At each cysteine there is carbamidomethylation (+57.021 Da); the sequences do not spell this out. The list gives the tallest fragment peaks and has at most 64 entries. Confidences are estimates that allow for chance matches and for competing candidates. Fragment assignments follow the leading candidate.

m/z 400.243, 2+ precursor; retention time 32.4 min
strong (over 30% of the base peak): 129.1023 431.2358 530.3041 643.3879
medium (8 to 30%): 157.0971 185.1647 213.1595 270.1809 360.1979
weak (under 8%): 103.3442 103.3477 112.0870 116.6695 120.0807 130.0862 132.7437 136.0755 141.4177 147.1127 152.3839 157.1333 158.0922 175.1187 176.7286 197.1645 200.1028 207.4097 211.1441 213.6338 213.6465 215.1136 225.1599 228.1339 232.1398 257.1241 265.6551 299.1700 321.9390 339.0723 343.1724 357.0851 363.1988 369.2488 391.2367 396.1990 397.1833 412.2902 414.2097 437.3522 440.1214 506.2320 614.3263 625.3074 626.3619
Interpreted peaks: y1 +R at 175.12, y2 +G at 232.14, y3 +Q at 360.20, y4 +A at 431.24, y5 +V at 530.30, y5 2+ at 265.66, y6 +L at 643.39, b2 +GV at 157.10, b3 +L at 270.18, b4 +V at 369.25, y1-NH3 at 158.09, y2-NH3 at 215.11, y3-NH3 at 343.17, y4-NH3 at 414.21, y6-NH3 at 626.36, a2 at 129.10, prec-H2O 2+ at 391.24, internal-VL-CO at 185.16, internal-AQ at 200.10, internal-VL at 213.16, internal-AQG at 257.12, internal-VAQ at 299.17, immonium R-NH3 at 112.09
Peptide call: GVLVAQGR
Match probability: 0.99
Intensity explained: 87% | Bond coverage: 6 of 7 | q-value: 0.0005 | Precursor neutral mass: 798.471 Da

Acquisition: Sample species: Stylophora pistillata. Sample details: material: skeleton (cleaned skeletal powder); treatment: BS3 cross-linking; extract: EDTA-soluble skeletal organic matrix. The protein sample was treated with trypsin for digestion. Spectra from Q Exactive HF.